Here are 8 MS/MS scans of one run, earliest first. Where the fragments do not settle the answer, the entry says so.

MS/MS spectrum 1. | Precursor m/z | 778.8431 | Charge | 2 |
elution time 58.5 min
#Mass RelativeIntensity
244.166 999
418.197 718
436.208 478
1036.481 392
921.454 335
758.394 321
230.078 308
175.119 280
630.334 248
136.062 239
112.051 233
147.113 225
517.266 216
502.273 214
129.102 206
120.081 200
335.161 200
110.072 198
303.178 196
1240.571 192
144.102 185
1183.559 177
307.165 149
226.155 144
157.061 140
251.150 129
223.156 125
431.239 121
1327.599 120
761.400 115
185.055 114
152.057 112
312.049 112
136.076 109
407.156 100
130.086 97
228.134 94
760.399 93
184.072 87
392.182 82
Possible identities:
- NN[+0.9840]SGFDYQQAQGAR: moderate, 65%
- N[+0.9840]NSGFDYQQAQGAR: very weak, 35%
Protein: RRM domain-containing protein (sqd-1, Q4W5P0)
What each peak is for the first candidate: {"y1": 175.119, "y3": 303.178, "y4": 431.239, "y5": 502.273, "y6": 630.334, "y7": 758.394, "y8": 921.454, "y9": 1036.481, "y10": 1183.559, "y11": 1240.571, "y12": 1327.599, "b2": 230.078, "internal DYQ": 407.156, "immonium F": 120.081, "immonium Y": 136.076}

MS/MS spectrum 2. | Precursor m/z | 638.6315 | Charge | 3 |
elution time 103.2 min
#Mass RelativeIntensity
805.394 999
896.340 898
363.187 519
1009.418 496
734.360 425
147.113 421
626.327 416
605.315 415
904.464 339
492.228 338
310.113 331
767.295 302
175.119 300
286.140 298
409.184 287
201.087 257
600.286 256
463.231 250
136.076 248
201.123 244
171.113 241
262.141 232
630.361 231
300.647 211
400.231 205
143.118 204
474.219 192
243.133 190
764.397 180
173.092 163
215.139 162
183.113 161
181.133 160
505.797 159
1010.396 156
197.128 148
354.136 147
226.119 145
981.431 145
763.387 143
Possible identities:
- GDHVNEDELVAEIETDK picked at isotope +1: very strong, 99%
PTMs: none | Formula: C79H125N21O34 | Share of listed intensity explained: 65% | Protein: Dihydrolipoyllysine-residue succinyltransferase component of 2-oxoglutarate dehydrogenase complex, mitochondrial (dlst-1, O45148) | Residues the ladder does not order: G1-H3, N5-D7
What each peak is: {"y1": 147.113, "y2": 262.141, "y3": 363.187, "y4": 492.228, "y5": 605.315, "y6": 734.360, "y7": 805.394, "y8": 904.464, "b3": 310.113, "b4": 409.184, "b7": 767.295, "b8": 896.340, "b9": 1009.418, "y3-H2O++": 173.092, "y4-H2O": 474.219, "a9": 981.431, "internal VA-CO": 143.118, "internal VA": 171.113, "internal AE": 201.087, "internal EL-CO": 215.139, "internal EL": 243.133}

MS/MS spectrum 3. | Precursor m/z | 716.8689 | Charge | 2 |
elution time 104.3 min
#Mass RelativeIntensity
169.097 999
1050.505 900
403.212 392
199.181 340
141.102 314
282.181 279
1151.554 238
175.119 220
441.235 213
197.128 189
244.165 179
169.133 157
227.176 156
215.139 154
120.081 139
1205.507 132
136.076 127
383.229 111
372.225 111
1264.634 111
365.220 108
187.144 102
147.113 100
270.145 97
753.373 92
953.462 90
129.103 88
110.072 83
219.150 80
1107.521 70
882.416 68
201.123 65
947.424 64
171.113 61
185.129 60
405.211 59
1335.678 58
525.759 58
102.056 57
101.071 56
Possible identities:
- PAITPAEINYMGR: very strong, 99%
PTMs: none | Formula: C63H101N17O19S | Share of listed intensity explained: 62% | Residues the ladder does not order: P5-A6, I8-G12
What each peak is: {"y1": 175.119, "y6": 753.373, "y7": 882.416, "y9": 1050.505, "y9++": 525.759, "y10": 1151.554, "y11": 1264.634, "y12": 1335.678, "b2": 169.097, "b3": 282.181, "b4": 383.229, "b4-H2O": 365.220, "a2": 141.102, "internal AI": 185.129, "internal IT-CO": 187.144, "internal IT-H2O": 197.128, "internal IT": 215.139, "internal TPA": 270.145, "immonium E": 102.056, "immonium Y": 136.076}

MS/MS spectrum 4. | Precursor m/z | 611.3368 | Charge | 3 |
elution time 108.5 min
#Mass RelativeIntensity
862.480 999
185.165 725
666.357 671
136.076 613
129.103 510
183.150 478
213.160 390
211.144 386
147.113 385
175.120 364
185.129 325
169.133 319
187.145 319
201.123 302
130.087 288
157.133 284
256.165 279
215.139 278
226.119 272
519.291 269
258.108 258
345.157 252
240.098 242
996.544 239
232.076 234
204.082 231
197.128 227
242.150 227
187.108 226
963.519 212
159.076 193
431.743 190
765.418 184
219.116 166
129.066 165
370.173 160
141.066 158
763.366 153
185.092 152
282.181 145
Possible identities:
- VLEQLTGQTPVFSK[+58.0055]AR: weak, 40%
What each peak is: {"y1": 175.120, "y4": 519.291, "y5": 666.357, "y6": 765.418, "y7": 862.480, "y7++": 431.743, "y8": 963.519, "b2": 213.160, "a2": 185.165}

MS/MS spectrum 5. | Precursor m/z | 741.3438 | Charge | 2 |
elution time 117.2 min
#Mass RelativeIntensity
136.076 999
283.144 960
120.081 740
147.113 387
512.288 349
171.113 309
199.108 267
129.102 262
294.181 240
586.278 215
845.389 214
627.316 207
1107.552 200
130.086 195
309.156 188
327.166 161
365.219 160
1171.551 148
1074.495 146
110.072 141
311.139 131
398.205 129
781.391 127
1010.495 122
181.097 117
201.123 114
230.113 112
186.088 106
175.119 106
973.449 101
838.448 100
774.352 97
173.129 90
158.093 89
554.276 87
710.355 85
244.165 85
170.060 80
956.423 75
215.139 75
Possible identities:
- YFPTQAM[+15.9949]N[+0.9840]FAFK: very strong, 99%
PTMs: oxidation on M7 and deamidation on N8 | Formula: C71H96N14O19S | Share of listed intensity explained: 88% | Residues the ladder does not order: Y1-F2
What each peak is: {"y1": 147.113, "y2": 294.181, "y3": 365.219, "y4": 512.288, "y5": 627.316, "y6": 774.352, "y7": 845.389, "y8": 973.449, "y9": 1074.495, "y10": 1171.551, "y10++": 586.278, "b2": 311.139, "y1-H2O": 129.102, "y1-NH3": 130.086, "y6-CH4SO": 710.355, "y7-CH4SO": 781.391, "y8-NH3": 956.423, "y9-CH4SO": 1010.495, "y10-CH4SO": 1107.552, "y10-CH4SO++": 554.276, "a2": 283.144, "internal PT-CO": 171.113, "internal PT-H2O": 181.097, "internal PT": 199.108, "internal TQ": 230.113, "internal PTQ-H2O": 309.156, "internal PTQ": 327.166, "internal PTQA": 398.205, "immonium F": 120.081, "immonium Y": 136.076}

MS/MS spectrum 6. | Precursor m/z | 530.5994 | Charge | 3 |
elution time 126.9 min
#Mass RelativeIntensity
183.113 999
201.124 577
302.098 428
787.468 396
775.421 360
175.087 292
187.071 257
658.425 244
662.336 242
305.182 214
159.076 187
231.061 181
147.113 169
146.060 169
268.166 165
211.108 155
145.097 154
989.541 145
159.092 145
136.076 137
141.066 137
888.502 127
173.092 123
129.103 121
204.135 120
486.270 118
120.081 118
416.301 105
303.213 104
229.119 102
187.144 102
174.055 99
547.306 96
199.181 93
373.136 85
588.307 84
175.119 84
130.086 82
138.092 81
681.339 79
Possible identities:
- EVADDAW[+15.9949]EELLRK: strong, 90%
PTMs: oxidation on W7 | Formula: C69H108N18O25 | Share of listed intensity explained: 41% | Protein: Nematode cuticle collagen N-terminal domain-containing protein (col-106, Q8MXT6) | Residues the ladder does not order: E1-V2, A3-D4, D5-A6, E9-L10
What each peak is: {"y1": 147.113, "y2": 303.213, "y3": 416.301, "y5": 658.425, "y6": 787.468, "y7": 989.541, "y9++": 588.307, "y11++": 681.339, "b2": 229.119, "y1-H2O": 129.103, "y1-NH3": 130.086, "y7-H2O++": 486.270, "b2-H2O": 211.108, "a2": 201.124, "internal ADD": 302.098, "internal ADDA": 373.136, "immonium W": 159.092}

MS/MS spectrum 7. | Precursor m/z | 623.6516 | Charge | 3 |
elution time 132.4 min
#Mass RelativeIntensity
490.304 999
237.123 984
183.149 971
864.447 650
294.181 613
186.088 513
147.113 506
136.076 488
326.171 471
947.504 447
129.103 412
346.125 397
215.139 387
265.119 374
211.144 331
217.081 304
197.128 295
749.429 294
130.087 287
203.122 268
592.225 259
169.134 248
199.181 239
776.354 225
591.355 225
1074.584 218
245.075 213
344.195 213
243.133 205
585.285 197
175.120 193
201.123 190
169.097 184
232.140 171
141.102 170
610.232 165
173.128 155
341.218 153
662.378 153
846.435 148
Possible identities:
- TYTDEIAPIDSATPVFK picked at isotope +1: very strong, 99%
PTMs: none | Formula: C85H130N18O29 | Share of listed intensity explained: 78% | Protein: NADH dehydrogenase [ubiquinone] iron-sulfur protein 3, mitochondrial (nuo-2, Q86NC2) | Residues the ladder does not order: T1-Y2, T3-E5, I6-A7, P8-I9, D10-A12
What each peak is: {"y1": 147.113, "y2": 294.181, "y3++": 197.128, "y4": 490.304, "y5": 591.355, "y8": 864.447, "y10": 1074.584, "b2": 265.119, "b5": 610.232, "y1-H2O": 129.103, "y1-NH3": 130.087, "y8-H2O": 846.435, "b5-H2O": 592.225, "b7-H2O": 776.354, "a2": 237.123, "internal AP-CO": 141.102, "internal AP": 169.097, "internal PI-CO": 183.149, "internal PI": 211.144, "internal EI-CO": 215.139, "internal TD": 217.081, "internal EI": 243.133, "internal DE": 245.075, "internal PID": 326.171, "internal PVF": 344.195, "internal TDE": 346.125, "internal PIDSAT": 585.285, "immonium Y": 136.076}

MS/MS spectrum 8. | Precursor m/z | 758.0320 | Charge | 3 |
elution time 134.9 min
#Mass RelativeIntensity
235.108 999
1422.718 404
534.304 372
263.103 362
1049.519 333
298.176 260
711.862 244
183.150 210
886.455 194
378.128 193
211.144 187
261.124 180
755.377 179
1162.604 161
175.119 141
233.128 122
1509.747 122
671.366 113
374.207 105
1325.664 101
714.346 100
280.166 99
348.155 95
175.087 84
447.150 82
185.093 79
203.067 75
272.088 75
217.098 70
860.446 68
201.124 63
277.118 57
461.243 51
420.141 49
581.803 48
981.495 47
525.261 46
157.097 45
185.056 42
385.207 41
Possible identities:
- DFDSSPLSPYLYQSHPYVR picked at isotope +1: very strong, 99%
PTMs: none | Formula: C105H147N25O32 | Share of listed intensity explained: 92% | Protein: Uncharacterized protein (CELE_F40A3.6, O16266) | Residues the ladder does not order: D1-F2, P6-L7, Q13-S14, P16-V18
What each peak is: {"y1": 175.119, "y4": 534.304, "y5": 671.366, "y7": 886.455, "y8": 1049.519, "y8++": 525.261, "y9": 1162.604, "y9++": 581.803, "y10": 1325.664, "y11": 1422.718, "y11++": 711.862, "y12": 1509.747, "y12++": 755.377, "y14++": 860.446, "b2": 263.103, "b3": 378.128, "b4-H2O": 447.150, "a2": 235.108, "internal SP-CO": 157.097, "internal PL-CO": 183.150, "internal DS-H2O": 185.056, "internal SP": 185.093, "internal LS": 201.124, "internal DS": 203.067, "internal PL": 211.144, "internal PY-CO": 233.128, "internal PY": 261.124, "internal SPL-H2O": 280.166, "internal SPL": 298.176, "internal SPY": 348.155, "internal PYL": 374.207, "internal SSPL": 385.207, "internal LSPY": 461.243}

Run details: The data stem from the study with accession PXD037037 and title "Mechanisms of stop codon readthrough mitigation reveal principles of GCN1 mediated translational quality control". Species listed for the study: Caenorhabditis elegans and Homo sapiens. Proteins were subjected to digestion with trypsin. How were the spectra acquired? On Q Exactive HF, using HCD.